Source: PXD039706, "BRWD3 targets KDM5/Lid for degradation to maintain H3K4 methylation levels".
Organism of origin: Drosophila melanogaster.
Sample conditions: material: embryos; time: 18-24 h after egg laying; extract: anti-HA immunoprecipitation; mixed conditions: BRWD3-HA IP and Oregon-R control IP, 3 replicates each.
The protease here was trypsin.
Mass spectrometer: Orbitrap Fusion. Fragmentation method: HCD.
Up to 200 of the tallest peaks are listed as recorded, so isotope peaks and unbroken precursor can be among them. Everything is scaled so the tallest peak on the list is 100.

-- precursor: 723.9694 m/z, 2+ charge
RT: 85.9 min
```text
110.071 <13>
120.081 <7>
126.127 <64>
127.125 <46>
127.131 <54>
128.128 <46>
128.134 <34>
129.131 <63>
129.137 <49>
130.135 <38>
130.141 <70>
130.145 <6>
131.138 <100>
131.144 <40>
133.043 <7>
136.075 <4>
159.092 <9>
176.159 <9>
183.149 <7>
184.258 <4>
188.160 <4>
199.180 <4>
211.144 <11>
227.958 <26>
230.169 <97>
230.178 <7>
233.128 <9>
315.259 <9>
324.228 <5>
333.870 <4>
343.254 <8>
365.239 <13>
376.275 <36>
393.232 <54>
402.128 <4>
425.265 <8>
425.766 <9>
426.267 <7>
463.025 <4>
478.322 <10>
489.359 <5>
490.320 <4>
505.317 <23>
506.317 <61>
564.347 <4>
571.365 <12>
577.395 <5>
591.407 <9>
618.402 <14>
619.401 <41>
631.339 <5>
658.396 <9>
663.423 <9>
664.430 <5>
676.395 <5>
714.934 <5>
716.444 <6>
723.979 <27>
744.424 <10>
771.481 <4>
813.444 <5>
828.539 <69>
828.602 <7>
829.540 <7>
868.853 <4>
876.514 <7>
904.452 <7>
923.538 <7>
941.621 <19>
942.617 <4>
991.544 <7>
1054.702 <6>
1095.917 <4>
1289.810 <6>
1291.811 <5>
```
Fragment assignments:
mz,ion
376.275,y1 +K[TMT6plex]
505.317,y2 +E
618.402,y3 +I
828.539,y5 +PL
941.621,y6 +L
1054.702,y7 +L
393.232,b1 +[TMT6plex]-Y
506.317,b2 +L
619.401,b3 +L
365.239,a1
478.322,a2
591.407,a3
183.149,int(LP-CO)
211.144,int(LP)
324.228,int(LLP)
136.075,imm. Y
230.169,whole tag
126.127,reporter
127.125,reporter
127.131,reporter
128.128,reporter
128.134,reporter
129.131,reporter
129.137,reporter
130.135,reporter
130.141,reporter
130.145,reporter
131.138,reporter
131.144,reporter
829.540,y5 isotope
942.617,y6 isotope
Putative peptide: [TMT6plex]-YLLPLIEK[TMT6plex]
Est. probability: 0.99
Mass error: -1.4 ppm; Backbone bonds with an ion: 6 of 7; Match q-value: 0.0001; Measured neutral mass: 1445.924 Da; Stretches of unproven order: P4-L5